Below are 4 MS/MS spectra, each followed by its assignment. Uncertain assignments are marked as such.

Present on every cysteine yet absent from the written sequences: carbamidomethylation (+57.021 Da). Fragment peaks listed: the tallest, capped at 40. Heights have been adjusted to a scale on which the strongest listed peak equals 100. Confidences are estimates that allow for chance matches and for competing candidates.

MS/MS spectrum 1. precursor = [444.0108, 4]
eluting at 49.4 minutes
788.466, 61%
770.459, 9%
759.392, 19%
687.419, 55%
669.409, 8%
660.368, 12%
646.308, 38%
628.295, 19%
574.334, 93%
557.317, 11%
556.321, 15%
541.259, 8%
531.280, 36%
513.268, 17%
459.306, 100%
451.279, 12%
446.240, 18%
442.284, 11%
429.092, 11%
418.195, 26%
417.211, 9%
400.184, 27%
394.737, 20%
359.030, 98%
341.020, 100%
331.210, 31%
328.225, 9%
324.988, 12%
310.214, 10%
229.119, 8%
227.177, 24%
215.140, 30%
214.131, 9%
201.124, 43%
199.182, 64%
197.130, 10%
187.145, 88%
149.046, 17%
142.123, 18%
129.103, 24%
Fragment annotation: 459.306 -> y4, 574.334 -> y5, 687.419 -> y6, 788.466 -> y7, 394.737 -> y7²⁺, 451.279 -> y8²⁺, 229.119 -> b2, 646.308 -> b6, 759.392 -> b7, 129.103 -> y1-H2O, 442.284 -> y4-NH3, 556.321 -> y5-H2O, 669.409 -> y6-H2O, 770.459 -> y7-H2O, 628.295 -> b6-H2O, 201.124 -> a2, 187.145 -> internal-LT-CO, 197.130 -> internal-LT-H2O, 199.182 -> internal-IL-CO, 214.131 -> internal-GR, 215.140 -> internal-LT, 227.177 -> internal-IL, 310.214 -> internal-LLT-H2O, 328.225 -> internal-LLT, 418.195 -> internal-KSDS
Interpretation: DIKSDSILLTLDGRVK (0.99)
Modifications: none; Cleavages seen: 8 of 15

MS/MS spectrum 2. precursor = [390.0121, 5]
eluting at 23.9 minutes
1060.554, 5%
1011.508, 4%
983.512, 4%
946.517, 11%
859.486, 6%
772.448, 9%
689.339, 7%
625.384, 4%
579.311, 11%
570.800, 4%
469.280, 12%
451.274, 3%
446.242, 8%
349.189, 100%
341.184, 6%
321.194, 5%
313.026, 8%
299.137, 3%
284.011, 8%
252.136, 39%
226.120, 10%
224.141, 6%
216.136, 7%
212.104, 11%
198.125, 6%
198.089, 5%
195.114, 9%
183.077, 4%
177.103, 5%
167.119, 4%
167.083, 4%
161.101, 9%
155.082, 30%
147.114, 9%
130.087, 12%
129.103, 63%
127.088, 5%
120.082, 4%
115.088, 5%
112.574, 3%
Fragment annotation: 147.114 -> y1, 469.280 -> y4, 625.384 -> y5, 772.448 -> y6, 859.486 -> y7, 946.517 -> y8, 1060.554 -> y9, 579.311 -> y10²⁺, 155.082 -> b2, 252.136 -> b3, 349.189 -> b4, 446.242 -> b5, 129.103 -> y1-H2O, 130.087 -> y1-NH3, 570.800 -> y10-NH3²⁺, 127.088 -> a2, 224.141 -> a3, 321.194 -> a4, 167.119 -> internal-PP-CO, 195.114 -> internal-PP, 198.125 -> internal-PQ-CO, 212.104 -> internal-PN, 216.136 -> internal-SK, 226.120 -> internal-PQ, 299.137 -> internal-PNS, 689.339 -> internal-PNSSFR, 120.082 -> immonium F
Interpretation: PGPPPQSKPNSSFRPPQK (0.99)
Modifications: none; Cleavages seen: 12 of 17

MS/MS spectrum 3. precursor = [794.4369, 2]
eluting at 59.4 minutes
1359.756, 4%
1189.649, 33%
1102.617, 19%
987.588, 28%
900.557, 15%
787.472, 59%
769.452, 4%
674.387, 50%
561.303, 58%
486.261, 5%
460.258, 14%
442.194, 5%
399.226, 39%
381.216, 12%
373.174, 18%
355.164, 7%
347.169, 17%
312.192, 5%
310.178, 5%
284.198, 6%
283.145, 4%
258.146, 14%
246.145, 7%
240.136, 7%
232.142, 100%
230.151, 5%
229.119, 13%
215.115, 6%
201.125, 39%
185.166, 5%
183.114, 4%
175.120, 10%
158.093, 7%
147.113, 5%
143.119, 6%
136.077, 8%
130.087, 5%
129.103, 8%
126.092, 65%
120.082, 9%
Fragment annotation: 175.120 -> y1, 232.142 -> y2, 347.169 -> y3, 460.258 -> y4, 561.303 -> y5, 674.387 -> y6, 787.472 -> y7, 900.557 -> y8, 987.588 -> y9, 1102.617 -> y10, 1189.649 -> y11, 1359.756 -> y12, 229.119 -> b2, 399.226 -> b3, 486.261 -> b4, 158.093 -> y1-NH3, 215.115 -> y2-NH3, 381.216 -> b3-H2O, 201.125 -> a2, 230.151 -> internal-K(+42.01)S-CO, 240.136 -> internal-K(+42.01)S-H2O, 258.146 -> internal-K(+42.01)S, 284.198 -> internal-IK(+42.01), 355.164 -> internal-K(+42.01)SD-H2O, 373.174 -> internal-K(+42.01)SD, 126.092 -> immonium K(ac)-NH3, 143.119 -> immonium K(ac)
Interpretation: DIK(+42.01)SDSILLTLDGR (0.65) or (+42.01)-DIKSDSILLTLDGR (0.35)

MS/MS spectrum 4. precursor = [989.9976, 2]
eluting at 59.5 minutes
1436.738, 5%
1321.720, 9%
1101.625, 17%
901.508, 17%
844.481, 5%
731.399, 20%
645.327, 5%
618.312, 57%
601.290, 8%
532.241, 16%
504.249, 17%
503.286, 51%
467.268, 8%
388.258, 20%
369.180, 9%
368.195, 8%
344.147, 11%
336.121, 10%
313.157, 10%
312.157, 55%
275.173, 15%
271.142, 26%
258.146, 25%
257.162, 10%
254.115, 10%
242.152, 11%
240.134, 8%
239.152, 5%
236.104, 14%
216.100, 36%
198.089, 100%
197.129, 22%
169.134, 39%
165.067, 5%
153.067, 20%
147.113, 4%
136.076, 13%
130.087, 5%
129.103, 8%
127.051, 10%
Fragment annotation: 147.113 -> y1, 275.173 -> y2, 388.258 -> y3, 503.286 -> y4, 618.312 -> y5, 731.399 -> y6, 844.481 -> y7, 901.508 -> y8, 1101.625 -> y10, 1321.720 -> y12, 1436.738 -> y13, 216.100 -> b3, 129.103 -> y1-H2O, 130.087 -> y1-NH3, 257.162 -> y2-H2O, 258.146 -> y2-NH3, 601.290 -> y5-NH3, 127.051 -> b2-H2O, 198.089 -> b3-H2O, 169.134 -> internal-PV-CO, 197.129 -> internal-PV, 242.152 -> internal-IQ, 312.157 -> internal-PVD, 336.121 -> internal-DGY, 344.147 -> internal-LN(+0.98)D, 369.180 -> internal-PVDG, 532.241 -> internal-PVDGY, 645.327 -> internal-PVDGYI, 136.076 -> immonium Y
Interpretation: GSAMPVDGYISGLLN(+0.98)DIQK (0.99)
Modifications: deamidation on N15; Cleavages seen: 12 of 18

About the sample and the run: The sample comes from Homo sapiens. The proteins had been digested by trypsin. The method of fragmentation was HCD.